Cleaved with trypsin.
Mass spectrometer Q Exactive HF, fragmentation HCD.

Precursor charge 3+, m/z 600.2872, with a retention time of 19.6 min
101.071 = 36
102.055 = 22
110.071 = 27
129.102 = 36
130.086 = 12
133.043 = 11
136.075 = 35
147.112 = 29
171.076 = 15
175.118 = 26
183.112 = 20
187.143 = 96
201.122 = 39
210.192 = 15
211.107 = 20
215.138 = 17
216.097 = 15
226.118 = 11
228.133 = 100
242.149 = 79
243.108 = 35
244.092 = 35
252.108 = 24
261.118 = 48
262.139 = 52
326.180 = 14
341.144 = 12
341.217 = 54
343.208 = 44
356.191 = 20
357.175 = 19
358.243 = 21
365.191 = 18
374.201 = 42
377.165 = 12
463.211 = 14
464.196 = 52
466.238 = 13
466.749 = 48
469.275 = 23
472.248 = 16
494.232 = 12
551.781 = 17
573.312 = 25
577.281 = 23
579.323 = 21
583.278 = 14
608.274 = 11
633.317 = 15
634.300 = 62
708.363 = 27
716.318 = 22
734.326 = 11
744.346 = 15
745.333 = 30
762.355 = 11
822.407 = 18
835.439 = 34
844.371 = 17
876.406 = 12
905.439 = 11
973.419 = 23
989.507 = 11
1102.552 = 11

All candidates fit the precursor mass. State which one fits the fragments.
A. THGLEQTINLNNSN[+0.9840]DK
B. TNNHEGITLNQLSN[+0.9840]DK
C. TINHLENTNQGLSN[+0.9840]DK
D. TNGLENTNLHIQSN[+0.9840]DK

Best fit: C

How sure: 99%
Peak annotations:
101.071 Q immonium
102.055 E immonium
110.071 H immonium
129.102 y1-H2O
130.086 y1-NH3
147.112 y1
187.143 a2
215.138 b2
262.139 y2
357.175 int(LEN)
365.191 int(INH)
377.165 y3
464.196 y4
466.238 b4
494.232 int(NHLE)
577.281 y5
579.323 b5
583.278 b10++
634.300 y6
708.363 b6
744.346 y7-H2O
745.333 y7-NH3
762.355 y7
822.407 b7
876.406 y8
905.439 b8-H2O